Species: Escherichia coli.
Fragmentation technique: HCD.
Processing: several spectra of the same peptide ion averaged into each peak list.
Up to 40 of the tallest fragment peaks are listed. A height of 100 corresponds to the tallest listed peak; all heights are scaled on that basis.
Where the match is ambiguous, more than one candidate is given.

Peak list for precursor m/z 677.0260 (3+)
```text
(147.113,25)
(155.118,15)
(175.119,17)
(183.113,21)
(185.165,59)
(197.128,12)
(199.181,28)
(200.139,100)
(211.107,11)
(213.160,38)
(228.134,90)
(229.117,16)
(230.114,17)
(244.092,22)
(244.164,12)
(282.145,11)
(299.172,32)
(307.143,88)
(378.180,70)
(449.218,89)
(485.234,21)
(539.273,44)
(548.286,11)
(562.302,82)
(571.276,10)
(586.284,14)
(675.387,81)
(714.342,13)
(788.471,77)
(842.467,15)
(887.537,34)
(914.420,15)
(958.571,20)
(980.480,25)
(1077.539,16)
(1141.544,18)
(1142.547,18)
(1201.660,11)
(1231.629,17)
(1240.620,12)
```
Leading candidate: NLAGETQLDQ(deam)AVILIAAC(cam)K - toss-up, 45%; NLAGETQ(deam)LDQAVILIAAC(cam)K - long shot, 35%; N(deam)LAGETQLDQAVILIAAC(cam)K - long shot, 20%
The fragments leave the site open.
Species: Escherichia coli
Ion assignments (top candidate):
- 147.113: y1
- 185.165: int. VI-CO
- 200.139: a2
- 211.107: b2-NH3
- 213.160: int. VI
- 228.134: b2
- 229.117: int. LD
- 230.114: int. TQ
- 282.145: b3-NH3
- 299.172: b3
- 307.143: y2
- 378.180: y3
- 449.218: y4
- 485.234: b5
- 562.302: y5
- 586.284: b6
- 675.387: y6
- 714.342: b7
- 788.471: y7
- 887.537: y8
- 958.571: y9